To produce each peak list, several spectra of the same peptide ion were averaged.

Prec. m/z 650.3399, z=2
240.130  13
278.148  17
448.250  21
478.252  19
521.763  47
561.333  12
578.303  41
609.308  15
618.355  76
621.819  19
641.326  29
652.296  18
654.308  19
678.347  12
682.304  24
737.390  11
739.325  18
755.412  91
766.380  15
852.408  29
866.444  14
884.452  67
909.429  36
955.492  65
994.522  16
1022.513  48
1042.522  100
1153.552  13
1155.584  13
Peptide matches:
#1 GSISAEHGLGLMK, probability 99%
Mods: none
Chemical formula: C55H94N16O18S
Calculated monoisotopic mass: 1298.6653 Da
Matched intensity: 91%
Backbone bonds with an ion: 12 of 12
Peak annotations: b3-18 (240.130) | y2 (278.148) | y4 (448.250) | y9^2+ (478.252) | y10^2+ (521.763) | y5 (561.333) | y11^2+ (578.303) | y6 (618.355) | y12^2+ (621.819) | precursor-18^2+ (641.326) | a7 (654.308) | b7 (682.304) | b8 (739.325) | y7 (755.412) | b9 (852.408) | y8-18 (866.444) | y8 (884.452) | b10 (909.429) | y9 (955.492) | a11 (994.522) | b11 (1022.513) | y10 (1042.522) | b12 (1153.552)

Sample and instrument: The origin of the sample is Zea mays. Acquired with CID fragmentation.